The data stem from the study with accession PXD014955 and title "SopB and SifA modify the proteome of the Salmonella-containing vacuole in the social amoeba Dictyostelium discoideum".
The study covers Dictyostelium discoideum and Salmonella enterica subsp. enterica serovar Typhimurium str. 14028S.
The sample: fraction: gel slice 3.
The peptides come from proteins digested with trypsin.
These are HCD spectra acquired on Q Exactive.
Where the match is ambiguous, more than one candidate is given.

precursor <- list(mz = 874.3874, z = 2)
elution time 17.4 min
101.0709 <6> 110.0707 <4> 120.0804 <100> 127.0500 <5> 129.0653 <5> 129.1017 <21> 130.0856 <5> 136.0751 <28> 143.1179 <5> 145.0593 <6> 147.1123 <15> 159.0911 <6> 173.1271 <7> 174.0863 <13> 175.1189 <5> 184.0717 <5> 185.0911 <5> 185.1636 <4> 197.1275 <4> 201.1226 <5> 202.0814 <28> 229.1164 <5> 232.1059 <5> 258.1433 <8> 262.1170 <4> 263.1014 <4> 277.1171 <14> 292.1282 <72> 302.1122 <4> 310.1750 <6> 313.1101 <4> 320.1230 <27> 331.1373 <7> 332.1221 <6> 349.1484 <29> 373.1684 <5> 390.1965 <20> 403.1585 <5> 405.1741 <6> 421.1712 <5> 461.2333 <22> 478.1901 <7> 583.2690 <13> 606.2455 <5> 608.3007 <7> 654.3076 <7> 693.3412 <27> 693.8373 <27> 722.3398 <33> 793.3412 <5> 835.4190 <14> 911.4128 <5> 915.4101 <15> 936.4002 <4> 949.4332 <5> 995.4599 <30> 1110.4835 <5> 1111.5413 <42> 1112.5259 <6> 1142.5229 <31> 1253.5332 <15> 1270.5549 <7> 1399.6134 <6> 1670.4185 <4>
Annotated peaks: 147.1123 -> y1+; 390.1965 -> y3+; 461.2333 -> y4+; 608.3007 -> y5+; 722.3398 -> y6+; 835.4190 -> y7+; 995.4599 -> y8+; 1142.5229 -> y9+; 1399.6134 -> y11+; 202.0814 -> b2+; 349.1484 -> b3+; 478.1901 -> b4+; 606.2455 -> b5+; 129.1017 -> y1-H2O+; 130.0856 -> y1-NH3+; 258.1433 -> y2-H2O+; 373.1684 -> y3-NH3+; 184.0717 -> b2-H2O+; 331.1373 -> b3-H2O+; 332.1221 -> b3-NH3+; 174.0863 -> a2+; 262.1170 -> int(NF); 277.1171 -> int(FE); 405.1741 -> int(FEQ); 101.0709 -> immonium Q; 120.0804 -> immonium F
Candidate: NSFEQFC(cam)INFANEK
Reliability: 0.99
Theoretical neutral mass: 1746.7672 Da; Precursor error: -4.0 ppm; Backbone bonds with an ion: 11 of 13; Species: Dictyostelium discoideum; Measured neutral mass: 1746.760 Da; Order not shown by the fragments: N1-S2, N12-E13